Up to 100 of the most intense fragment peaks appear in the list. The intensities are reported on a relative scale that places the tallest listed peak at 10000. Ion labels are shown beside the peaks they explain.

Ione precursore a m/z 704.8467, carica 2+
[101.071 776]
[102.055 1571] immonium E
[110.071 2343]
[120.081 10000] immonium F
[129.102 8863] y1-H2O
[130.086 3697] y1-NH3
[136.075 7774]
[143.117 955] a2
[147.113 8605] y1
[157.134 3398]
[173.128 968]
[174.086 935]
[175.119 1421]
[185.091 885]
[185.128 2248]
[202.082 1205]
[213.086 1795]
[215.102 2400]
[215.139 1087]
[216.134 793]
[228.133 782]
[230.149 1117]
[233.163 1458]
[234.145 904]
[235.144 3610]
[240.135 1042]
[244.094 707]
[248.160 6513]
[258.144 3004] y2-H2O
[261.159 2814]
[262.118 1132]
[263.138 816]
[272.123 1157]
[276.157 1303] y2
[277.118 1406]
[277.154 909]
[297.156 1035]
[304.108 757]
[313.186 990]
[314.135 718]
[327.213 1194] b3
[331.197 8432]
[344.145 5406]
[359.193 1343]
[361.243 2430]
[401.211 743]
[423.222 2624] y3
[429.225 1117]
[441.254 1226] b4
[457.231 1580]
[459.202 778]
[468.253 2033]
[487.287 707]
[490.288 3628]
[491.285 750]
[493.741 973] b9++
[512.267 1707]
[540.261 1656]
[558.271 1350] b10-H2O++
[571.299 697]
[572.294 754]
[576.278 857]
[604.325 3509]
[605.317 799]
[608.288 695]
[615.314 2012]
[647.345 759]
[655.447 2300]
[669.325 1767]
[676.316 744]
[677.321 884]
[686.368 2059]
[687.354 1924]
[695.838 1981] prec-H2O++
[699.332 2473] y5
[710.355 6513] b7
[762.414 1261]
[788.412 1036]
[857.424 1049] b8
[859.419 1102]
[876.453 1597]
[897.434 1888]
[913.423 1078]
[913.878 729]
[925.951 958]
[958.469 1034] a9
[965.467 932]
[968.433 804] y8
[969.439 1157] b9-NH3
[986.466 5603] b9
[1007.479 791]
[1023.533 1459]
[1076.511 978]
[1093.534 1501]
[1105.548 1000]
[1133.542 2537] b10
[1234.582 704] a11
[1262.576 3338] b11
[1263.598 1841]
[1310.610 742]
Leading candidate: GLRNPGDFEFEK - almost certain, 99%
Mods: none | Calculated mass: 1407.6783 Da | Error: +0.4 ppm | Matched intensity: 36% | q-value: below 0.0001

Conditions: Sample organism: Maribacter sp. MAR_2009_72. Experimental condition: strain: MAR_2009_72 (DSM 29384); material: cells; medium: HaHa_100V with 0.3 g/L casamino acids; treatment: galactose; dose: 2 g/L; time: harvest at OD600 0.25. Proteolysis was carried out with trypsin. Tandem mass spectra were obtained on Q Exactive HF by means of HCD fragmentation.